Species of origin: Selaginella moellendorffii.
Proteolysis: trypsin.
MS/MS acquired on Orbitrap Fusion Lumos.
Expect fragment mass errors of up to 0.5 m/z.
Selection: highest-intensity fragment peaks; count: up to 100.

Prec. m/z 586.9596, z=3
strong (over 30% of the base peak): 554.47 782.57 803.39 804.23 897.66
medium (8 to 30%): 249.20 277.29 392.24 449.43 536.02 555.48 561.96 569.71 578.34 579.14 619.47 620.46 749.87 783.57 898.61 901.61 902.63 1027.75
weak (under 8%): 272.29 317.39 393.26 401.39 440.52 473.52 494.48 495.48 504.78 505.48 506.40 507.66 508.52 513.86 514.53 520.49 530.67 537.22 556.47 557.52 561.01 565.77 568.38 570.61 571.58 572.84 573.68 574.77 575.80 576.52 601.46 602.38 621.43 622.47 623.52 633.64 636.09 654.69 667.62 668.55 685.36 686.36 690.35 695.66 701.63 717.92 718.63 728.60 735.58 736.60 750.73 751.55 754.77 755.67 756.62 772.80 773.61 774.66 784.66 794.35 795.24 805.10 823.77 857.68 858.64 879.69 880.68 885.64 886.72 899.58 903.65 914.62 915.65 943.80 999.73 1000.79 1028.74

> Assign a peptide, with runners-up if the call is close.
GPPEADKLAEEQGYVR - 95%

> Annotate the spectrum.
y14^2+ at 803.39; b11^2+ at 569.71; y14^3+ at 536.02; y5 at 622.47; y5 isotope at 623.52

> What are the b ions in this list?
b11.

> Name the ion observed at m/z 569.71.
The signal at m/z 569.71 is annotated b11^2+: the first 11 residues (GPPEADKLAEE), charge 2+.

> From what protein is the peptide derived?
Glucose-6-phosphate 1-dehydrogenase (SELMODRAFT_151970, D8S287), residues 502 to 517.